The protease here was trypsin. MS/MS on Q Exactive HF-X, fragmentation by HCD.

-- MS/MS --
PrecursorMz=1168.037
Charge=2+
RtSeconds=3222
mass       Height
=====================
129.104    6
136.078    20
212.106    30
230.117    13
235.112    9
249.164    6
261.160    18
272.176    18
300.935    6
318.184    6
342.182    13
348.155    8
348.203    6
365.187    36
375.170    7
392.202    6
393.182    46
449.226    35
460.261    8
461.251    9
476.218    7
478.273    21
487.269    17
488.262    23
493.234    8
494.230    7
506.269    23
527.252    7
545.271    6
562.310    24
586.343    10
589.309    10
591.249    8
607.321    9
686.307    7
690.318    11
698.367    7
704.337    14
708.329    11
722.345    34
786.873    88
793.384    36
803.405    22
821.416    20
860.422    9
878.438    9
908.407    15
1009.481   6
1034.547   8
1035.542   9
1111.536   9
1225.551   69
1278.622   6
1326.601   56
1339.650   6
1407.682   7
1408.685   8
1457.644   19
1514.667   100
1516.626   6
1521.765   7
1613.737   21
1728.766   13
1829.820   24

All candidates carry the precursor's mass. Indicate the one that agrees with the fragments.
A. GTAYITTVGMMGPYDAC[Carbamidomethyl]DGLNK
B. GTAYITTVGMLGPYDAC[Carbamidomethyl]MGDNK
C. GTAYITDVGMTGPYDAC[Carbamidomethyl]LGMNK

The answer is C, GTAYITDVGMTGPYDAC[Carbamidomethyl]LGMNK. Matches among the b and y ions: 7 for A, 7 for B and 21 for C.

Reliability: very strong
Matched peaks: y1-H2O = 129.104, imm(Y) = 136.078, b3-H2O = 212.106, b3 = 230.117, AY internal = 235.112, y2 = 261.160, a4 = 365.187, b4-H2O = 375.170, y3 = 392.202, b4 = 393.182, y4 = 449.226, a5 = 478.273, b5-H2O = 488.262, YITD internal = 493.234, b5 = 506.269, y5 = 562.310, b6-H2O = 589.309, b6 = 607.321, b7-H2O = 704.337, b7 = 722.345, y7 = 793.384, b8-H2O = 803.405, b8 = 821.416, b9-H2O = 860.422, b9 = 878.438, y8 = 908.407, b10 = 1009.481, y11 = 1225.551, y12 = 1326.601, y13 = 1457.644, y14 = 1514.667, b16 = 1613.737, y16 = 1728.766, y17 = 1829.820